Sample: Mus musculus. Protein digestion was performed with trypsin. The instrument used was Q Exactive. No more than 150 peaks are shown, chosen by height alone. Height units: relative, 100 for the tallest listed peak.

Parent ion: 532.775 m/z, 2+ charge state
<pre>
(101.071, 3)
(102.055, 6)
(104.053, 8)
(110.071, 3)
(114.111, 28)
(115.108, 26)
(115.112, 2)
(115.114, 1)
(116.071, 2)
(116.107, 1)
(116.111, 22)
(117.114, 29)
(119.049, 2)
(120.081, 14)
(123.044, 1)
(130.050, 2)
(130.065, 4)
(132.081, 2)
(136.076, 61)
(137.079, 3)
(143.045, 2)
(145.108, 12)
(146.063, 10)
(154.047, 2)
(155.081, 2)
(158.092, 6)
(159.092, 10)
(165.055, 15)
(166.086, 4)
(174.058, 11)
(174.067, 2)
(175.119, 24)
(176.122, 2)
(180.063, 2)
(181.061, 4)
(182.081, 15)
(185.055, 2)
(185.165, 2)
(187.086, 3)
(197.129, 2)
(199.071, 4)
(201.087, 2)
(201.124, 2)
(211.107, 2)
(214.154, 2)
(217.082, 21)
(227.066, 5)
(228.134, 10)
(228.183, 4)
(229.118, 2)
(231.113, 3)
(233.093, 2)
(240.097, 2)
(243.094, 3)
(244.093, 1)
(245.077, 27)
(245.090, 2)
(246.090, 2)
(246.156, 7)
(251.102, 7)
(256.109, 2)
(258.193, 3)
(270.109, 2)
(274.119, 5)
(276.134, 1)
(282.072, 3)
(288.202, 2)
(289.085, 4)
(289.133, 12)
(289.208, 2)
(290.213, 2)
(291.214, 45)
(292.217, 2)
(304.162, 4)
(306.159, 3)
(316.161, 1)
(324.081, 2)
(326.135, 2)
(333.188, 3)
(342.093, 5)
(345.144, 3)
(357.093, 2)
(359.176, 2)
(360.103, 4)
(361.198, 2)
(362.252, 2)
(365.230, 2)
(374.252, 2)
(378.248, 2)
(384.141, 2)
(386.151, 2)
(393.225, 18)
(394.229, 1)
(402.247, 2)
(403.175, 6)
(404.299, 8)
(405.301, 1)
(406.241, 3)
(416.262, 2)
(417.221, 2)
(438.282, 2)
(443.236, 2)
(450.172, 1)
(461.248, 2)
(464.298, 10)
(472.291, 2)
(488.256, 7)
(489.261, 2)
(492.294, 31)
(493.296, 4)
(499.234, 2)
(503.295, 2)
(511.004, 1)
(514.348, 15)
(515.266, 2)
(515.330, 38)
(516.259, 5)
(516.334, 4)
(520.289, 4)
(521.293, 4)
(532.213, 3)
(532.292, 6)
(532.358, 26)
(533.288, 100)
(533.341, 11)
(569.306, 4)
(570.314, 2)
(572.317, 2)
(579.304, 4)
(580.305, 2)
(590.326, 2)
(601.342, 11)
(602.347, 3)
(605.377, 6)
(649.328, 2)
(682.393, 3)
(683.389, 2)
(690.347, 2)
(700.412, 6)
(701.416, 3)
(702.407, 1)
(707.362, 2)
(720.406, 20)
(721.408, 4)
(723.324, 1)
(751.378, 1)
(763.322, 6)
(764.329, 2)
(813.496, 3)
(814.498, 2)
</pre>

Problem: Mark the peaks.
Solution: imm. Y at 136.076; b3 at 492.294; reporter ion at 117.114; reporter ion at 114.111; reporter ion at 115.108; reporter ion at 116.111; b5 at 720.406; b2 at 393.225; y1 at 182.081; imm. F at 120.081; tag ion at 145.108; a3 at 464.298; b1 at 246.156; b4 at 605.377; b5 iso1 at 721.408; b3 iso1 at 493.296; imm. Y iso1 at 137.079; y2 at 345.144; reporter ion at 115.112; a2 at 365.230; b2 iso1 at 394.229; reporter ion at 115.114; reporter ion at 116.107

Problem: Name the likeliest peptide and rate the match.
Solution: (itraq4)-TFVIDYY - 95%

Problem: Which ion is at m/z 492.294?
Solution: m/z 492.294 is identified as b3, representing the first 3 residues (TFV), charge 1+.

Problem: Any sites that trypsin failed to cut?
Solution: None were missed.